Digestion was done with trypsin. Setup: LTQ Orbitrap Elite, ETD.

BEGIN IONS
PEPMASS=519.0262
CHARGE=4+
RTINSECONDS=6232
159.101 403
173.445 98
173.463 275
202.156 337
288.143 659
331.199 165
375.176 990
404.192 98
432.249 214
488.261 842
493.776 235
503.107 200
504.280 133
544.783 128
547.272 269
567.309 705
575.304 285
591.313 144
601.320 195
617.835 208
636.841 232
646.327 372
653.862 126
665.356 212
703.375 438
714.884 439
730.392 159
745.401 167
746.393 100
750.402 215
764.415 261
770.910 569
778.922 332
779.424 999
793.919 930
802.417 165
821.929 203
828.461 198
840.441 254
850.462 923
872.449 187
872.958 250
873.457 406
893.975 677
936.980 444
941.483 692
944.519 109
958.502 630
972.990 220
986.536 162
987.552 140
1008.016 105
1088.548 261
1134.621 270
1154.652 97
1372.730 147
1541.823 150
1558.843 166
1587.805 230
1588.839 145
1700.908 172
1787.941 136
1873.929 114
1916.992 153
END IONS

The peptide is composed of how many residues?
It contains 19 residues.

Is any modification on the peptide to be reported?
The answer is no.

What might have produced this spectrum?
LAETDRHTFLAGVASLSER 99%

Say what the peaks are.
159.101 -> z(1); 202.156 -> c(2); 288.143 -> z(2); 331.199 -> c(3); 375.176 -> z(3); 432.249 -> c(4); 488.261 -> z(4); 493.776 -> z(10)++; 504.280 -> y(4); 544.783 -> c(9)++; 547.272 -> c(5); 567.309 -> z(11)++; 591.313 -> y(5); 601.320 -> c(10)++; 617.835 -> z(12)++; 636.841 -> c(11)++; 646.327 -> z(6); 665.356 -> c(12)++; 703.375 -> c(6); 714.884 -> c(13)++; 745.401 -> z(7); 750.402 -> c(14)++; 764.415 -> z(14)++; 793.919 -> c(15)++; 802.417 -> z(8); 821.929 -> z(15)++; 840.441 -> c(7); 850.462 -> c(16)++; 872.449 -> z(16)++; 872.958 -> z(16)++ iso1; 873.457 -> z(9); 893.975 -> c(17)++; 936.980 -> z(17)++; 941.483 -> c(8); 958.502 -> c(18)++; 986.536 -> z(10); 987.552 -> z(10)+H; 1088.548 -> c(9); 1134.621 -> z(11)+H; 1372.730 -> z(13)+H

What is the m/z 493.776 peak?
For m/z 493.776, the assignment is z(10)++: the last 10 residues (LAGVASLSER), charge 2+.